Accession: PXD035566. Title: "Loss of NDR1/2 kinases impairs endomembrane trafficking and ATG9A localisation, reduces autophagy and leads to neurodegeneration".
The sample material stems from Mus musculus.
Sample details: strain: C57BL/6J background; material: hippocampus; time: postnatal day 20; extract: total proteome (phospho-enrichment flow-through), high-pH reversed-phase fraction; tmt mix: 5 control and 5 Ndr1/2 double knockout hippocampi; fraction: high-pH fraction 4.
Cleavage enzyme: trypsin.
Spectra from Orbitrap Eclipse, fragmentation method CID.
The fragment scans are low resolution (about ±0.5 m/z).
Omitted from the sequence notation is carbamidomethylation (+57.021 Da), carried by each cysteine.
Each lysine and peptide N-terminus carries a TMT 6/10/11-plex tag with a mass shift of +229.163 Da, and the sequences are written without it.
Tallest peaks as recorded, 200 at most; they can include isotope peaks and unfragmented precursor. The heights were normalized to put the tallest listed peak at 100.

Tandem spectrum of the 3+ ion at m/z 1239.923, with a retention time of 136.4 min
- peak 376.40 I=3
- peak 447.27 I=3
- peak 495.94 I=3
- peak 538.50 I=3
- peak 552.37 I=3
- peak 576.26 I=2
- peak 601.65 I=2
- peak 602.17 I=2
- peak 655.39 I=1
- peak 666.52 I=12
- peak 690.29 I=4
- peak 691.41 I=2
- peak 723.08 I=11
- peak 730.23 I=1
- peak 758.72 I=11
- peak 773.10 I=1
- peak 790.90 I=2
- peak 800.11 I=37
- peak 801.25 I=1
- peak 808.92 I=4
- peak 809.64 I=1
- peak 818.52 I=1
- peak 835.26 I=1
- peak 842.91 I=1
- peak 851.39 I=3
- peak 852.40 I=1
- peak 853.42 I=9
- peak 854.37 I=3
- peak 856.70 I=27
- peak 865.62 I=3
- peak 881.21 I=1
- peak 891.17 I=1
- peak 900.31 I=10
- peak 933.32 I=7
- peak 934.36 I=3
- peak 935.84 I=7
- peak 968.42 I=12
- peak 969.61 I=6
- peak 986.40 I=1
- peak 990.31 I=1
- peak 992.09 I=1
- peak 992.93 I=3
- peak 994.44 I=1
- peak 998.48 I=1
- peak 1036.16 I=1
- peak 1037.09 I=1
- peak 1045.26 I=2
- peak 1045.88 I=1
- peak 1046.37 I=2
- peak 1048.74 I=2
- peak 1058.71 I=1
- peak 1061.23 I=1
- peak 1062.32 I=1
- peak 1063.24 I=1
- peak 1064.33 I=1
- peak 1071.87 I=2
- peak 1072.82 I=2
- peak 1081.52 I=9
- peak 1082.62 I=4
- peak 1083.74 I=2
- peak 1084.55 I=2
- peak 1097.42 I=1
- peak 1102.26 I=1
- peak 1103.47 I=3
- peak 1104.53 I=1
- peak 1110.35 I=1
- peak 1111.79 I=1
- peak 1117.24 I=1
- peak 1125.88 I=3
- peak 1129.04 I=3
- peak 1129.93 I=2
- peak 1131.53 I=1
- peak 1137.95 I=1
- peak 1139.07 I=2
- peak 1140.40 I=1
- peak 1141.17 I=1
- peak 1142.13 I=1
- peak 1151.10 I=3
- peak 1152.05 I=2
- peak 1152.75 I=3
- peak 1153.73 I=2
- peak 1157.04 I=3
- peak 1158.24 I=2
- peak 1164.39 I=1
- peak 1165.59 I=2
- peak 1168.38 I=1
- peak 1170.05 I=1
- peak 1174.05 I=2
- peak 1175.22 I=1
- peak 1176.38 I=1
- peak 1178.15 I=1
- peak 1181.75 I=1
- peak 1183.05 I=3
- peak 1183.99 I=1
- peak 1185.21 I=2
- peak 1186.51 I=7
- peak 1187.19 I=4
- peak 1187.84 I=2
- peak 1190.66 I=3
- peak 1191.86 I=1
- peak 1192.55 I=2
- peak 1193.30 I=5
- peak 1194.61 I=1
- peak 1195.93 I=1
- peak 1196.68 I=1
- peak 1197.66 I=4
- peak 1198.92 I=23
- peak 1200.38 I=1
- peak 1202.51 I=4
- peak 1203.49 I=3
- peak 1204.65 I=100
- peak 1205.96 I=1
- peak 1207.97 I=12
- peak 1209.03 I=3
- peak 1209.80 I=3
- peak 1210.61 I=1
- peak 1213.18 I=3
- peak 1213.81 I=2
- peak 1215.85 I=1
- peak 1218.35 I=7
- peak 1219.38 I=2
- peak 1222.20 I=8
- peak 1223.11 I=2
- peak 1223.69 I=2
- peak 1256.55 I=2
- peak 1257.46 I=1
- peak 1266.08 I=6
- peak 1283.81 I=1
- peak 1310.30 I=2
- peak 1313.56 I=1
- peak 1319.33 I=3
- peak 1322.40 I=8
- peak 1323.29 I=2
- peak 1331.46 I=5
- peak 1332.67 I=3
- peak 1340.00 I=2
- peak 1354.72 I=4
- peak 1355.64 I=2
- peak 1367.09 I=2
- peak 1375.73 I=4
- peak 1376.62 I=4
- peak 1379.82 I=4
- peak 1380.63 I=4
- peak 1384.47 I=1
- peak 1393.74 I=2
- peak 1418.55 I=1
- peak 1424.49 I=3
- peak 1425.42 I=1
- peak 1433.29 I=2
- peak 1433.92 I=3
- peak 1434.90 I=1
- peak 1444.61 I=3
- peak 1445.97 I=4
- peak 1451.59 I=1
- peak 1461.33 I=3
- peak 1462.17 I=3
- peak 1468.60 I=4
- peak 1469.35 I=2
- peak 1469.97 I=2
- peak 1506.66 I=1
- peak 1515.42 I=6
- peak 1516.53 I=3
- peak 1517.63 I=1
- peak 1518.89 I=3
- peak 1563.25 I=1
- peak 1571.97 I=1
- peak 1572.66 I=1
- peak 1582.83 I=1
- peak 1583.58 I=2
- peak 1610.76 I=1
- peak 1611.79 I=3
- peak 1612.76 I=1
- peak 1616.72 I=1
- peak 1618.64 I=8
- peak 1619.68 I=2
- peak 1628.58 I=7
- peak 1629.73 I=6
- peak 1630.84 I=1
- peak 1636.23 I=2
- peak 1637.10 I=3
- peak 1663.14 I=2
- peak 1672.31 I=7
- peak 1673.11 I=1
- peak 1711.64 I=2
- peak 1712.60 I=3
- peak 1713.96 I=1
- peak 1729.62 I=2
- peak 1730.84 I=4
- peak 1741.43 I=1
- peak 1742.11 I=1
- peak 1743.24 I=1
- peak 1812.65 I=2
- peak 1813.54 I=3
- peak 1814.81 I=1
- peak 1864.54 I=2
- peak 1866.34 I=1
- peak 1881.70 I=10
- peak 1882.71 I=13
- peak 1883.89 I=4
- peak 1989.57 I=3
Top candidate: unknown